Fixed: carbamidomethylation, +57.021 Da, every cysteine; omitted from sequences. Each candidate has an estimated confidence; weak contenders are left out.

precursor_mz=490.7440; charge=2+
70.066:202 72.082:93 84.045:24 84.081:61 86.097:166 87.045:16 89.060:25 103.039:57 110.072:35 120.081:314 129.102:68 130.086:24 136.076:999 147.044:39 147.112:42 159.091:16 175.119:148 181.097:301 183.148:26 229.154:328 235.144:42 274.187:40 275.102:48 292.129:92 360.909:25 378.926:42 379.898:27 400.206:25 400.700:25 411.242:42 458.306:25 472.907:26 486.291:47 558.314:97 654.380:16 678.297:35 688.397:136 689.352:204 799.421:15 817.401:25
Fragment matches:
- y1, 175.12
- y2, 274.19
- y3, 411.24
- y4, 558.31
- y5, 689.35
- b2, 292.13
- y6-NH3^2, 400.70
- b2-NH3, 275.10
- V immonium, 72.08
- Q-NH3 immonium, 84.05
- H immonium, 110.07
- F immonium, 120.08
- Y immonium, 136.08
Best match: YQMFHVR [secure, 99%]
Mods: none
Calculated monoisotopic mass: 979.4698 Da
Mass error: +3.7 ppm
Backbone bonds with an ion: 5 of 6
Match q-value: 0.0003
Measured neutral mass: 979.473 Da

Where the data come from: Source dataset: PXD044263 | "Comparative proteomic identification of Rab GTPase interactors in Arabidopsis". The sample analysed here came from Arabidopsis thaliana. The sample: strain: Col-0; material: roots; treatment: naphthyl acetic acid; dose: 5 µM; time: 3 days after treatment (17 days growth); medium: 0.3x Murashige and Skoog, 1% sucrose, liquid; extract: anti-GFP co-immunoprecipitation of crosslinked microsomes. Protein digestion was performed with trypsin. Acquired on Q Exactive.